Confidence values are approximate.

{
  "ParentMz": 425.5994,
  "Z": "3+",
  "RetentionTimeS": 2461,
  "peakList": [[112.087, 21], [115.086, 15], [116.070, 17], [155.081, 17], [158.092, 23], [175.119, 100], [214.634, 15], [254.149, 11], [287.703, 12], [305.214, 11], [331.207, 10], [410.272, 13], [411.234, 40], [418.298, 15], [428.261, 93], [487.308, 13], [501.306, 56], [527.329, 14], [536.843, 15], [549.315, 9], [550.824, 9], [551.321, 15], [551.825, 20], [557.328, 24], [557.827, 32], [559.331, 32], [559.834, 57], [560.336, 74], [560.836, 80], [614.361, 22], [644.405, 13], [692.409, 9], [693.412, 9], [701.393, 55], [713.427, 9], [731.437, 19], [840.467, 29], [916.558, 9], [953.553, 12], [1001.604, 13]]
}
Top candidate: (+304.21)-LRSSVPGVR
Match confidence: confident, 99%
PTMs: a TMTpro tag on the N-terminus
Molecular formula: C49[13C]7H100N16[15N]2O15
Calculated monoisotopic mass: 1273.7791 Da
Precursor error: -2.1 ppm
Share of listed intensity explained: 56%
Bond coverage: 8 of 8
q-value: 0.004
Organism: Homo sapiens
Precursor neutral mass: 1273.776 Da
Peak labels: 175.119: y1, 331.207: y3, 428.261: y4, 214.634: y4++, 527.329: y5, 614.361: y6, 701.393: y7, 418.298: b1, 287.703: b2++, 1001.604: b7, 501.306: b7++, 158.092: y1-NH3, 411.234: y4-NH3, 840.467: y8-NH3, 644.405: b3-NH3, 731.437: b4-NH3, 155.081: PG internal, 254.149: VPG internal, 112.087: R-NH3 immonium, 305.214: intact tag

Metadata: The sample derives from Homo sapiens. Proteins were digested with trypsin. Instrument used: Orbitrap Exploris 480. Fragmentation used: HCD.